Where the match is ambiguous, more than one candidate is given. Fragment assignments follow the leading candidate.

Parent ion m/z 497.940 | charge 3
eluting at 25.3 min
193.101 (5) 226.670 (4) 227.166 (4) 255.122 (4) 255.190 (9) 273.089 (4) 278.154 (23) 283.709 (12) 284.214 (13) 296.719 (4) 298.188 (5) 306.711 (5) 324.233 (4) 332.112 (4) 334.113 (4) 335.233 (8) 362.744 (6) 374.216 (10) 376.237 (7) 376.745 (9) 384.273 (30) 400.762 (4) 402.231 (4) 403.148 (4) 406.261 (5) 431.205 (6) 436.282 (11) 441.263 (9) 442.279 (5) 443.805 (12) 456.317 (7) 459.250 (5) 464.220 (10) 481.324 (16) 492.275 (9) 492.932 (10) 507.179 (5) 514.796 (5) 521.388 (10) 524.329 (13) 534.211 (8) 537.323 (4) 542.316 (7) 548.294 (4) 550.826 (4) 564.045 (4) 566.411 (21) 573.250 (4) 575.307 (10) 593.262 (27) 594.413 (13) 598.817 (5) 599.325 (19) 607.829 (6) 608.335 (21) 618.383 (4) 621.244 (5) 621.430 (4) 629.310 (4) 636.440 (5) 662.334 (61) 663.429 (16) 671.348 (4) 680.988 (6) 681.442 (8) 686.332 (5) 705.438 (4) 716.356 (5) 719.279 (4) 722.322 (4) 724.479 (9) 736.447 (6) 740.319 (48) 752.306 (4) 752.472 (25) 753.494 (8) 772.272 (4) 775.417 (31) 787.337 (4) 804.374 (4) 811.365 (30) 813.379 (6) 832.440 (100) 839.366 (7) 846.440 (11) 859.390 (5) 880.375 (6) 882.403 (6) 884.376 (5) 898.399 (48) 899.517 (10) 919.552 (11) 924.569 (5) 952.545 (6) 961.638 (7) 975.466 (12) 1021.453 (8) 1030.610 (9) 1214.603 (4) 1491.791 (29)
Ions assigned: {"278.154": "y2", "464.220": "y4", "593.262": "y5", "740.319": "y6", "811.365": "y7", "898.399": "y8", "384.273": "b3", "481.324": "b4", "594.413": "b5", "681.442": "b6", "752.472": "b7", "376.745": "b7++", "514.796": "b9++", "607.829": "b11++", "722.322": "y6-H2O", "880.375": "y8-H2O", "663.429": "b6-H2O", "441.263": "b8-H2O++", "598.817": "b11-H2O++", "599.325": "b11-NH3++", "566.411": "a5", "724.479": "a7"}
Top hit: RVKPISAFEADMK, probability 99%
Share of listed intensity explained: 36% | Cleavages seen: 8 of 12 | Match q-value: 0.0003 | From protein: Basic amino acid/polyamine antiporter, APA family (SAMN05444388_11360, A0A1M5U9L9) | Residues: 5-17

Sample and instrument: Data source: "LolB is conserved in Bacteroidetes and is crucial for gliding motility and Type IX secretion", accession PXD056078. Species of origin: Flavobacterium johnsoniae. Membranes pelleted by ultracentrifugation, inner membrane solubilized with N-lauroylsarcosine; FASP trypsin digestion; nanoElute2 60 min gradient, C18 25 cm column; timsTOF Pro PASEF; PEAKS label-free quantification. Proteins were cut into peptides with trypsin. Acquired on timsTOF Pro.